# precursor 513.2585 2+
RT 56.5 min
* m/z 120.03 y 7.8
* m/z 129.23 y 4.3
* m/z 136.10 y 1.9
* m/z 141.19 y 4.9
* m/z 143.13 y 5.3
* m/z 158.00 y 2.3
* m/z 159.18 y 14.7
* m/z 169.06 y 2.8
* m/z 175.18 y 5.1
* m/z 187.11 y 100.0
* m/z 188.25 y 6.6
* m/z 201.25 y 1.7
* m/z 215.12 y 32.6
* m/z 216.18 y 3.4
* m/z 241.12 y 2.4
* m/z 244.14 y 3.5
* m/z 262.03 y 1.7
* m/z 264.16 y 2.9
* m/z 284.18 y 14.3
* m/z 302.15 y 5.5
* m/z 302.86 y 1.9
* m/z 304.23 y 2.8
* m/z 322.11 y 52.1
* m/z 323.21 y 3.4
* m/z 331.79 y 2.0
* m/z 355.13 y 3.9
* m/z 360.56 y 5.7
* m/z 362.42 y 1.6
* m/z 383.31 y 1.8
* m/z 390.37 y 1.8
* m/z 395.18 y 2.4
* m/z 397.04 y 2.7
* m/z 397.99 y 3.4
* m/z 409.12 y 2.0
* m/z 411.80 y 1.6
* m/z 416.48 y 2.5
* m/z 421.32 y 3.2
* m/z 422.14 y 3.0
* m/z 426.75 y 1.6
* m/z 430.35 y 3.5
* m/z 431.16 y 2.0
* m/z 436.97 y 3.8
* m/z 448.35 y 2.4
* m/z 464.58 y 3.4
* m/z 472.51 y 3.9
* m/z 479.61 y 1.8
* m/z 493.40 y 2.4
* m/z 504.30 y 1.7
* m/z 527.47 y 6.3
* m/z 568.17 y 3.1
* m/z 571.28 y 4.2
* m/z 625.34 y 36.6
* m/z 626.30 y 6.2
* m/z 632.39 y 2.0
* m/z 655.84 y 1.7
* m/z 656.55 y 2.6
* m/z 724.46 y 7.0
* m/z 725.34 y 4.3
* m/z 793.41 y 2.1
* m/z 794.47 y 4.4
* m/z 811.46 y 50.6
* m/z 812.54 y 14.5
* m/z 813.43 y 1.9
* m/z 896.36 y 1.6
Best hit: TLSVGMDFR [0.99]
Precursor mass error: +1.2 ppm
Explained intensity: 70%
What each peak is:
| m/z | ion |
|---|---|
| 175.18 | y1 |
| 322.11 | y2 |
| 568.17 | y4 |
| 625.34 | y5 |
| 724.46 | y6 |
| 811.46 | y7 |
| 215.12 | b2 |
| 302.15 | b3 |
| 793.41 | y7-18 |
| 284.18 | b3-18 |
| 571.28 | b6-18 |
| 187.11 | a2 |
| 120.03 | imm. F |
| 626.30 | y5 13C |
| 725.34 | y6 13C |
| 812.54 | y7 13C |

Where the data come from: The sample material stems from Methylorubrum extorquens PA1. Experimental condition: strain: PA1; material: bacterial cells; setting: in planta (Arabidopsis thaliana phyllosphere). Digestion protease: trypsin. Acquisition details: instrument Orbitrap Fusion, fragmentation HCD. Expect fragment mass errors of up to 0.5 m/z.